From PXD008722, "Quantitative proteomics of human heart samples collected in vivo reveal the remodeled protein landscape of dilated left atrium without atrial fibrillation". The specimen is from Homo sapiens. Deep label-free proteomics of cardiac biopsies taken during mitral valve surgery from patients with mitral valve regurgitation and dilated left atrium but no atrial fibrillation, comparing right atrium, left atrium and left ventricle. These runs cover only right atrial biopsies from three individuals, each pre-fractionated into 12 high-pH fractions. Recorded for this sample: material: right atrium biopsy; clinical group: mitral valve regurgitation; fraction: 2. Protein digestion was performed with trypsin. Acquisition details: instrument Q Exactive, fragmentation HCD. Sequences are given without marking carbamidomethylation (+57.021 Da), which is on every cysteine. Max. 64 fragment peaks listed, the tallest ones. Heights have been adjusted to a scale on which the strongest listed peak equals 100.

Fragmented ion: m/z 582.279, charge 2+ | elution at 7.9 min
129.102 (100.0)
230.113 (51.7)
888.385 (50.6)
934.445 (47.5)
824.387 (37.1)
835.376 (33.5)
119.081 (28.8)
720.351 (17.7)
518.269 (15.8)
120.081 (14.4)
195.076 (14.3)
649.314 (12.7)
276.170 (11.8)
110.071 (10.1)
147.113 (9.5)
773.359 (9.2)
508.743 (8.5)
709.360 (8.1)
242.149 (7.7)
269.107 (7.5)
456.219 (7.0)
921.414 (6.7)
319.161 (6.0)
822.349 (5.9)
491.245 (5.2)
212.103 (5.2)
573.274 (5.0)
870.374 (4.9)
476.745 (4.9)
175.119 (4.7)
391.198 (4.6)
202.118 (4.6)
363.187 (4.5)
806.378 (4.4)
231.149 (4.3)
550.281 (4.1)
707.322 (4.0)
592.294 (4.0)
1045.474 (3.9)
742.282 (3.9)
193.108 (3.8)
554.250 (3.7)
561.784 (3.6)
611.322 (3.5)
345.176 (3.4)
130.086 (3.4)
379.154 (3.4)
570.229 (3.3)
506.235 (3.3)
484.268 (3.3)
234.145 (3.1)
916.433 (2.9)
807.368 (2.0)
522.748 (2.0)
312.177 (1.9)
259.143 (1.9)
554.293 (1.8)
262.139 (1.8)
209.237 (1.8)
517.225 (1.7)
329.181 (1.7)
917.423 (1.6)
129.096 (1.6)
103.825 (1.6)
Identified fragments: 147.113 = y1 +K, 234.145 = y2 +S, 363.187 = y3 +E, 491.245 = y4 +Q, 592.294 = y5 +T, 649.314 = y6 +G, 720.351 = y7 +A, 835.376 = y8 +D, 934.445 = y9 +V, 230.113 = b2 +TQ, 329.181 = b3 +V, 129.102 = y1-H2O, 130.086 = y1-NH3, 345.176 = y3-H2O, 916.433 = y9-H2O, 917.423 = y9-NH3, 1045.474 = y10-NH3, 522.748 = y10-H2O(2+), 212.103 = b2-H2O, 202.118 = a2, 573.274 = precursor-H2O(2+)
Assignment: TQVDAGTQESK
Confidence in the match: 0.99
Competing matches: none found
Molecular formula: C46H78N14O21; Calculated monoisotopic mass: 1162.5466 Da; Matched intensity: 49%; Cleavages seen: 9 of 10